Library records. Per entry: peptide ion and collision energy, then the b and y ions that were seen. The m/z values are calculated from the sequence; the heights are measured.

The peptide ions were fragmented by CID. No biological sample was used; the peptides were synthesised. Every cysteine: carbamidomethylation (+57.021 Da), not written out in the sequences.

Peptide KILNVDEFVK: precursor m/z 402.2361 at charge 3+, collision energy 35
(637.319 100) "y5"
(469.313 83) "b4"
(522.292 67) "y4"
(393.250 50) "y3"
(319.163 38) "y5++"
(342.208 34) "b6++"
(284.694 32) "b5++"
(368.697 27) "y6++"
(529.798 25) "b9++"
(425.719 25) "y7++"
(568.382 24) "b5"
(355.270 22) "b3"
(147.113 17) "y1"
(242.186 10) "b2"
(246.181 10) "y2"
(261.650 9) "y4++"
(235.160 7) "b4++"
(482.261 7) "y8++"
(480.263 7) "b8++"
(197.128 4) "y3++"
(736.388 4) "y6"
(683.409 3) "b6"
(959.520 2) "b8"
(406.729 1) "b7++"
(812.451 1) "b7"
(178.139 1) "b3++"
(850.430 1) "y7"

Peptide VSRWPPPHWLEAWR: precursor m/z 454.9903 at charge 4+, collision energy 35
(573.295 100) "y13+++"
(596.307 95) "y9++"
(313.674 47) "b5++"
(430.724 33) "y6++"
(547.780 27) "y8++"
(548.281 25) "b13+++"
(644.833 20) "y10++"
(362.200 18) "b6++"
(544.284 17) "y12+++"
(529.288 11) "b4"
(499.254 10) "y7++"
(410.727 10) "b7++"
(432.235 9) "y3"
(561.278 8) "y4"
(479.256 8) "b8++"
(628.838 7) "b10++"
(693.359 7) "b11++"
(381.866 5) "b9+++"
(361.198 5) "y2"
(572.296 4) "b9++"
(265.148 4) "b4++"
(462.575 3) "b11+++"
(674.362 3) "y5"
(397.873 3) "y9+++"
(626.341 2) "b5"
(419.561 2) "b10+++"
(860.441 2) "y6"
(343.209 2) "b3"
(728.878 1) "b12++"
(187.108 1) "b2"
(216.621 1) "y3++"
(175.119 1) "y1"
(492.251 1) "y11+++"
(319.840 1) "b8+++"
(281.143 1) "y4++"
(737.873 1) "y11++"
(181.103 1) "y2++"
(337.685 1) "y5++"
(723.394 1) "b6"
(333.172 1) "y7+++"
(172.108 1) "b3++"
(997.500 1) "y7"
(859.439 1) "y13++"
(1094.553 1) "y8"
(815.923 1) "y12++"
(957.505 1) "b8"

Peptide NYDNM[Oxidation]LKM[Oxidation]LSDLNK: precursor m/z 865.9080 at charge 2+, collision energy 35
(836.418 100) "y7"
(669.841 51) "y11++"
(374.240 30) "y3"
(576.299 25) "y5"
(1357.576 23) "b11"
(689.383 22) "y6"
(727.355 21) "y12++"
(792.855 20) "b13++"
(808.887 19) "y13++"
(964.513 17) "y8"
(735.834 17) "b12++"
(489.267 16) "y4"
(1155.517 15) "b9"
(767.303 14) "b6"
(1470.660 12) "b12"
(1077.597 12) "y9"
(895.398 12) "b7"
(679.292 9) "b11++"
(1584.703 9) "b13"
(1224.633 9) "y10"
(654.219 8) "b5"
(261.156 8) "y2"
(1242.549 8) "b10"
(1042.433 7) "b8"
(578.262 6) "b9++"
(393.140 5) "b3"
(1338.676 5) "y11"
(1453.703 3) "y12"
(507.183 3) "b4"
(278.114 3) "b2"
(418.713 3) "y7++"
(539.302 2) "y9++"
(521.720 2) "b8++"
(448.203 1) "b7++"

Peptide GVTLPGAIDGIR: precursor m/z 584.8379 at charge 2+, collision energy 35
(798.447 100) "y8"
(371.229 18) "b4"
(399.727 14) "y8++"
(258.145 9) "b3"
(506.793 9) "y10++"
(456.269 6) "y9++"
(701.394 4) "y7"
(573.336 3) "y5"
(460.251 3) "y4"
(911.531 3) "y9"
(1012.579 3) "y10"
(994.557 2) "b11"
(468.282 2) "b5"
(596.340 2) "b7"
(345.224 2) "y3"
(709.424 2) "b8"
(824.451 1) "b9"
(644.373 1) "y6"
(525.303 1) "b6"
(556.327 1) "y11++"
(175.119 1) "y1"
(881.473 1) "b10"
(288.203 1) "y2"

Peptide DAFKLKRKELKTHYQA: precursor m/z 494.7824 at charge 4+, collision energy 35
(629.691 100) "b15+++"
(558.830 70) "b9++"
(532.651 66) "b13+++"
(597.353 44) "y14+++"
(587.005 29) "b14+++"
(559.304 23) "y9++"
(430.735 17) "y7++"
(453.282 11) "b11+++"
(548.330 10) "y13+++"
(615.372 7) "b10++"
(575.319 6) "b5"
(619.283 6) "y5"
(187.071 5) "b2"
(381.177 3) "y3"
(518.236 2) "y4"
(218.114 2) "y2"
(729.943 2) "b12++"
(410.584 2) "b10+++"
(425.239 2) "y10+++"
(637.354 1) "y10++"
(679.419 1) "b11++"
(334.140 1) "b3"
(505.632 1) "y12+++"
(798.473 1) "b13++"
(701.402 1) "y11++"
(880.004 1) "b14++"
(860.462 1) "y7"
(374.193 1) "y6++"
(372.889 1) "b9+++"
(373.205 1) "y9+++"
(495.256 1) "y8++"
(310.145 1) "y5++"
(703.414 1) "b6"
(859.515 1) "b7"
(235.143 1) "b6+++"
(352.211 1) "b6++"
(329.875 1) "b8+++"
(287.176 1) "b7+++"
(287.492 1) "y7+++"
(288.163 1) "b5++"
(249.798 1) "y6+++"
(747.378 1) "y6"
(989.505 1) "y8"

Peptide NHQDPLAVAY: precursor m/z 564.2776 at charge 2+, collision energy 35
(473.741 100) "b9++"
(875.437 56) "b8"
(438.222 35) "b8++"
(253.118 31) "y2"
(876.446 17) "y8"
(776.369 12) "b7"
(946.474 11) "b9"
(182.081 11) "y1"
(352.187 5) "y3"
(536.308 4) "y5"
(705.331 4) "b6"
(388.688 3) "b7++"
(495.195 2) "b4"
(423.224 2) "y4"
(633.361 2) "y6"
(507.256 1) "y9++"
(252.109 1) "b2"
(353.169 1) "b6++"
(748.388 1) "y7"
(296.627 1) "b5++"
(592.247 1) "b5"

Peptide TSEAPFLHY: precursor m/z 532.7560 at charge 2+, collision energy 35
(676.345 100) "y5"
(876.425 50) "y7"
(747.382 42) "y6"
(389.167 31) "b4"
(189.087 17) "b2"
(338.676 12) "y5++"
(318.130 10) "b3"
(319.140 7) "y2"
(442.219 5) "b8++"
(482.232 5) "y8++"
(746.372 4) "b7"
(438.716 4) "y7++"
(579.293 4) "y4"
(432.224 3) "y3"
(963.457 3) "y8"
(883.431 2) "b8"
(486.219 1) "b5"
(182.081 1) "y1"
(633.288 1) "b6"
(374.195 1) "y6++"
(290.150 1) "y4++"

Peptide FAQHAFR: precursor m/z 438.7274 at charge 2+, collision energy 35
(530.283 100) "y4"
(658.342 49) "y5"
(365.193 48) "y6++"
(322.187 45) "y2"
(393.224 43) "y3"
(219.113 20) "b2"
(347.171 16) "b3"
(329.675 15) "y5++"
(555.267 14) "b5"
(484.230 13) "b4"
(175.119 10) "y1"
(702.336 9) "b6"
(265.645 7) "y4++"
(729.379 6) "y6"
(242.619 1) "b4++"

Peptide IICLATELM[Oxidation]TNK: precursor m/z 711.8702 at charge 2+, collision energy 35
(598.786 100) "y10++"
(852.413 74) "y7"
(923.450 63) "y8"
(509.239 43) "y4"
(622.323 39) "y5"
(1196.565 37) "y10"
(571.327 35) "b5"
(1061.537 33) "b9"
(751.365 32) "y6"
(1036.534 32) "y9"
(914.502 30) "b8"
(387.206 29) "b3"
(801.417 27) "b7"
(672.375 24) "b6"
(362.203 24) "y3"
(500.290 20) "b4"
(655.328 16) "y11++"
(1162.585 12) "b10"
(1276.628 8) "b11"
(261.156 5) "y2"
(227.175 5) "b2"
(462.229 1) "y8++"
(376.186 1) "y6++"